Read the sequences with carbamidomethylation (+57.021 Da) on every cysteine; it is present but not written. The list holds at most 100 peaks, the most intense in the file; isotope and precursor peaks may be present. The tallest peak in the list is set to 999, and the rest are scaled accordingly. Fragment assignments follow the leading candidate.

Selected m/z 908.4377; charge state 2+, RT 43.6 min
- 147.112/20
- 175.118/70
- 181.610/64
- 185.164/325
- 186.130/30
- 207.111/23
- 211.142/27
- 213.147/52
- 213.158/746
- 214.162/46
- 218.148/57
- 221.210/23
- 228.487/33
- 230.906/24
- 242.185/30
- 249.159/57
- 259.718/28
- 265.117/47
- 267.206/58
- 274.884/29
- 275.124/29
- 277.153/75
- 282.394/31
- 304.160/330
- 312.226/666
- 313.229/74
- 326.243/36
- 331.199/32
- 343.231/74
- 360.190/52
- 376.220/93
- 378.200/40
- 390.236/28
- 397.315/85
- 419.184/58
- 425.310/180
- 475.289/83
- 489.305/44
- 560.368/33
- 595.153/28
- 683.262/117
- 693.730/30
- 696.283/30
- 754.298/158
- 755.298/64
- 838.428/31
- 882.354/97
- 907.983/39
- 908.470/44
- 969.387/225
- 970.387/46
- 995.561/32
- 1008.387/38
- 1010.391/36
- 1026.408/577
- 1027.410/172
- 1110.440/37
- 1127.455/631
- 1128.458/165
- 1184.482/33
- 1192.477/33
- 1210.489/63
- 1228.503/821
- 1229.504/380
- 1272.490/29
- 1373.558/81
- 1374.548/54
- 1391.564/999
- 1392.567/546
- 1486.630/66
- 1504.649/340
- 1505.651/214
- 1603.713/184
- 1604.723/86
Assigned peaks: 1391.564: y12, 1228.503: y11, 213.158: b2, 312.226: b3, 1127.455: y10, 1026.408: y9, 1392.567: y12 13C, 1229.504: y11 13C, 1504.649: y13, 304.160: y2, 185.164: a2, 969.387: y8, 1505.651: y13 13C, 1603.713: y14, 425.310: b4, 1027.410: y9 13C, 1128.458: y10 13C, 754.298: y6, 683.262: y5, 882.354: y7, 376.220: int(VIY), 1604.723: y14 13C, 397.315: a4, 475.289: int(VVIY), 1373.558: y12-H2O, 277.153: int(IY), 313.229: b3 13C, 175.118: y1, 1486.630: y13-H2O, 755.298: y6 13C, 1210.489: y11-H2O, 419.184: y3, 249.159: int(IY-CO), 360.190: int(IYT-H2O), 265.117: int(YT), 214.162: b2 13C, 970.387: y8 13C, 378.200: int(IYT), 696.283: y12²⁺
Sequences that fit:
  IVVIYTTGSQATM(diox)DER	fairly high
PTMs: dioxidation on M13 | Calculated monoisotopic mass: 1814.8720 Da | Precursor error: -6.2 ppm | Matched intensity: 88% | Bond coverage: 13 of 15 | Stretches of unproven order: I1-V2, T12-M13

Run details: Cleaved with trypsin. Mass spectrometer Orbitrap Fusion Lumos, fragmentation HCD.